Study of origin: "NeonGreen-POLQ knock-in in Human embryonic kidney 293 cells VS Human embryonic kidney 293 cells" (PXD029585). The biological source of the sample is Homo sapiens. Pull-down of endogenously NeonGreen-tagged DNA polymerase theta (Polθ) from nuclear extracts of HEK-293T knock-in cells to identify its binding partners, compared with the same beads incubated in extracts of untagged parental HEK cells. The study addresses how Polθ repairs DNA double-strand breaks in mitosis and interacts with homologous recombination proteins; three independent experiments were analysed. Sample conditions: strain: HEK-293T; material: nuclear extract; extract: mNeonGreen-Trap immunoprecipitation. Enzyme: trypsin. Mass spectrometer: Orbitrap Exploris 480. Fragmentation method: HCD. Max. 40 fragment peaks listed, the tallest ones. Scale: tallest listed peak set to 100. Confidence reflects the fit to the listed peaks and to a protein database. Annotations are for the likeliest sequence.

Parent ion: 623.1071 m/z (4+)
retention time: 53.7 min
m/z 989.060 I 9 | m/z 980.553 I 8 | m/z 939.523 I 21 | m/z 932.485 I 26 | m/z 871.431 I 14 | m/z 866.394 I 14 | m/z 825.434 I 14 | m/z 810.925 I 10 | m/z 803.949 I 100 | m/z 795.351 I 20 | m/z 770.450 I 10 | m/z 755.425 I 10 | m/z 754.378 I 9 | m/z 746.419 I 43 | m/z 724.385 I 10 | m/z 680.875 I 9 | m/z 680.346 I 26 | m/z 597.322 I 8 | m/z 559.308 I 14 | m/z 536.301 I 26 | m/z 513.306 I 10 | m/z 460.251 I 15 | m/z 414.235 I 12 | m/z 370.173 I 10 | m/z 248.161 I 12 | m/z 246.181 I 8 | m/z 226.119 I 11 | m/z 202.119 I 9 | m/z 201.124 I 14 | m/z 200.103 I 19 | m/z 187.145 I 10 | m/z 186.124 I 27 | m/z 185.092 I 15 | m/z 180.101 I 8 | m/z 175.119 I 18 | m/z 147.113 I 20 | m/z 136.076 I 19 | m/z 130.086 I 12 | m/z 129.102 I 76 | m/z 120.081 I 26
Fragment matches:
y1 147.113
y2 248.161
y14(2+) 755.425
y15(2+) 803.949
y15(3+) 536.301
y18(2+) 939.523
y19(2+) 989.060
b4 414.235
b5 513.306
y1-NH3 130.086
y3-H2O(2+) 180.101
y14-H2O(2+) 746.419
y19-NH3(2+) 980.553
a2 129.102
int PS 185.092
int GK 186.124
Leading candidate: VGKEVVGTLPGLRLPSSTAHLETK
Match confidence: probable, 90%
Elemental formula: C110H189N31O34; Calculated mass: 2488.4013 Da; Bond coverage: 7 of 23; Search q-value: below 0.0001; Protein: Zinc finger protein castor homolog 1 (CASZ1, Q86V15); Species: Homo sapiens; Order not shown by the fragments: V1-E4, G7-L9, G11-E22